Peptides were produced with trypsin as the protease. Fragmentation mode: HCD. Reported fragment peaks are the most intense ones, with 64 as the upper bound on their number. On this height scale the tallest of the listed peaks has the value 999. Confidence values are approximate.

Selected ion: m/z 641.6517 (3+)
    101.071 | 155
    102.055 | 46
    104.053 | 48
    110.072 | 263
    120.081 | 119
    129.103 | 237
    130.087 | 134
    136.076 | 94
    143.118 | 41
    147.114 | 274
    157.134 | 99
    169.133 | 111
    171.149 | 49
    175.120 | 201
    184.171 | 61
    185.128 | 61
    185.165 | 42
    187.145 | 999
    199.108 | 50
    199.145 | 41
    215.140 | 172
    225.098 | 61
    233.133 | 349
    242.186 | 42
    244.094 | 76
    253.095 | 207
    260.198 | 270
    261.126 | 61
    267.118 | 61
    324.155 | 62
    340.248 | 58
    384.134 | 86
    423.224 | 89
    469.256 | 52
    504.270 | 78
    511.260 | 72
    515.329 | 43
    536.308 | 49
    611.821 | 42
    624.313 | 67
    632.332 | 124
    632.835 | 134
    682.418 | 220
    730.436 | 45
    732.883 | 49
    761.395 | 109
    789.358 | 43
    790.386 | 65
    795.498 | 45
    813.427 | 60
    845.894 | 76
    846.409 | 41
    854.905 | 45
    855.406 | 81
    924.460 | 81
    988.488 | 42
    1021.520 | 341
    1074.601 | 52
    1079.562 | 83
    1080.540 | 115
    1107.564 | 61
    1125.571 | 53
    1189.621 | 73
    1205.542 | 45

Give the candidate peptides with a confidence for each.
TLEDGSMDTDKLIEDIK
Confidence: near certain, 99%
Alternatives: none found

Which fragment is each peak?
E immonium	102.055
M immonium	104.053
y1-H2O	129.103
y1-NH3	130.087
y1	147.114
a2	187.145
b2	215.140
y2-H2O	242.186
y2	260.198
y4	504.270
y6	730.436
y14²⁺	790.386
y15-H2O²⁺	845.894
y15²⁺	854.905
y15²⁺ 13C	855.406
y9	1074.601
y10	1189.621

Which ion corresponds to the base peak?
The ion observed at m/z 187.145 is a2. It represents the first 2 residues (TL), charge 1+, minus CO.

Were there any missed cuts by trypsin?
Missed cleavage count: 1; located after K11.